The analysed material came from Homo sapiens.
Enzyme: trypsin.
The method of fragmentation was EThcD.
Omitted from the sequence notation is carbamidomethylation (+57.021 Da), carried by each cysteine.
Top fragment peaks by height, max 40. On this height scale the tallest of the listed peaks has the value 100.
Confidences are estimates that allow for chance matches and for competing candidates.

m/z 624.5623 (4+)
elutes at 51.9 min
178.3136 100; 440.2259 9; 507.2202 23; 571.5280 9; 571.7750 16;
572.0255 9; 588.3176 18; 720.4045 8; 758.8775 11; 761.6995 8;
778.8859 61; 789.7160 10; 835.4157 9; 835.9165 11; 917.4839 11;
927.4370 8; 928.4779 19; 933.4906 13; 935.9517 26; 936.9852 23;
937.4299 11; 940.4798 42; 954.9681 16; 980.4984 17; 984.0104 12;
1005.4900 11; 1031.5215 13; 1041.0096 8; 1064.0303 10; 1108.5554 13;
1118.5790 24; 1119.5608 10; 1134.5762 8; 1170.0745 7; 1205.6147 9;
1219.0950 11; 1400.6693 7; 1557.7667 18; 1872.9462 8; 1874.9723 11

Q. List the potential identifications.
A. LVPCTAPSHQEYRLPVTCNPR
Match confidence: 99%
Other possibilities: none in contention

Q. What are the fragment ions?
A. 778.8859 [c13++]; 940.4798 [z8]; 588.3176 [c5]; 980.4984 [c9]; 571.7750 [y19++++ iso1]; 954.9681 [z16++]; 933.4906 [c16++]; 1108.5554 [c10]; 984.0104 [c17++]; 835.9165 [y13++ iso1]; 758.8775 [z12++]; 1005.4900 [z17++]; 1064.0303 [c18++]; 572.0255 [y19++++ iso2]; 571.5280 [y19++++]; 835.4157 [y13++]; 761.6995 [y19+++]; 1400.6693 [c12]